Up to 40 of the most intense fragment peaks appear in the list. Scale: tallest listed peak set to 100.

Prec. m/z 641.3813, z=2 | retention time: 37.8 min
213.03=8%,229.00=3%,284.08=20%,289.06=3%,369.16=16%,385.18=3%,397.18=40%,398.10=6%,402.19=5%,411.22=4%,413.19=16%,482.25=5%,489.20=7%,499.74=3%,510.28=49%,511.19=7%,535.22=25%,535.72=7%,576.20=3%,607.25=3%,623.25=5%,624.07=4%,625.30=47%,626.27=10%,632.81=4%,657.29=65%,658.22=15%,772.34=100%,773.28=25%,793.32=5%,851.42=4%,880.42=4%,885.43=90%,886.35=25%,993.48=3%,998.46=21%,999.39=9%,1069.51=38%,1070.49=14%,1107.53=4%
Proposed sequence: VIAILDPASLNR
Confidence: high
Mods: none | Precursor error: +2.2 ppm | Share of listed intensity explained: 93% | Backbone bonds with an ion: 9 of 11 | Observed mass: 1280.748 Da | Peptide ends: one end was not made by the enzyme | Stretches of unproven order: V1-I2, P7-A8
Fragment assignments: y7 = 772.34 | y8 = 885.43 | y6 = 657.29 | b5 = 510.28 | b6 = 625.30 | b4 = 397.18 | y10 = 1069.51 | y7 isotope = 773.28 | y10^2+ = 535.22 | y8 isotope = 886.35 | y9 = 998.46 | b3 = 284.08 | a4 = 369.16 | y6 isotope = 658.22 | y10 isotope = 1070.49 | b6 isotope = 626.27 | y9 isotope = 999.39 | b2 = 213.03 | b5 isotope = 511.19 | y4 = 489.20 | b4 isotope = 398.10 | a5 = 482.25 | b8 = 793.32 | y3 = 402.19 | b11 = 1107.53 | b9 = 880.42 | b10 = 993.48 | y3-NH3 = 385.18 | y2 = 289.06 | b6-H2O = 607.25 | y9^2+ = 499.74

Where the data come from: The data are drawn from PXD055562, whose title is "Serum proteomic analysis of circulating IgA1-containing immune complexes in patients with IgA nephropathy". Sample conditions: organism: Homo sapiens; material: blood serum; extract: polymeric IgA1 fraction. The sample was digested using trypsin. Instrument of acquisition: LTQ Orbitrap Velos. Fragments were measured at unit resolution, so match them within 0.5 m/z.